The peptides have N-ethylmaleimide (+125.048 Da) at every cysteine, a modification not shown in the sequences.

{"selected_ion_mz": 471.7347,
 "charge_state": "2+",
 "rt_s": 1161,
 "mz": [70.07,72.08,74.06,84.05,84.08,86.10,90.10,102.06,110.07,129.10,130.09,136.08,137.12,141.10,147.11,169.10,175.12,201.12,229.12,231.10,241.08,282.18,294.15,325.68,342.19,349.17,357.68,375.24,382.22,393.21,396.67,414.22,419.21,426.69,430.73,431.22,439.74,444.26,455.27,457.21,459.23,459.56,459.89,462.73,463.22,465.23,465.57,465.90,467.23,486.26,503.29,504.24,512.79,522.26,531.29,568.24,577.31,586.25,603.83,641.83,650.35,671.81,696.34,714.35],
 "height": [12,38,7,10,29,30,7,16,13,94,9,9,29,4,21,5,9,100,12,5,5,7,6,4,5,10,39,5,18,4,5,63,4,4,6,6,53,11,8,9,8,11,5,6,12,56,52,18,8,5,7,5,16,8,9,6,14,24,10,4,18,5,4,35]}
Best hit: DIKEYM(+15.99)K, firm, 99%
Mods: oxidation on M6
Molecular formula: C41H67N9O14S
Matched intensity: 61%
Bonds covered: 6 of 6
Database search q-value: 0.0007
Precursor neutral mass: 941.455 Da
Fragment ions: 201.12 -> a2, 129.10 -> y1-H2O, 414.22 -> y6(2+), 439.74 -> prec-CH4SO(2+), 357.68 -> y5(2+), 714.35 -> y5, 86.10 -> imm. L/I, 84.08 -> imm. K-NH3, 586.25 -> y4, 147.11 -> y1, 382.22 -> y6-CH4SO(2+), 650.35 -> y5-CH4SO, 102.06 -> imm. E, 229.12 -> b2, 463.22 -> prec-NH3(2+), 84.05 -> imm. E-H2O, 349.17 -> y5-NH3(2+), 130.09 -> y1-NH3, 136.08 -> imm. Y, 457.21 -> y3, 522.26 -> y4-CH4SO, 294.15 -> y2, 568.24 -> y4-H2O, 462.73 -> prec-H2O(2+), 486.26 -> b4, 325.68 -> y5-CH4SO(2+), 696.34 -> y5-H2O, 393.21 -> y3-CH4SO

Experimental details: Sample origin: Drosophila melanogaster. Digestion was done with trypsin. Fragmentation: HCD; instrument: Q Exactive Plus.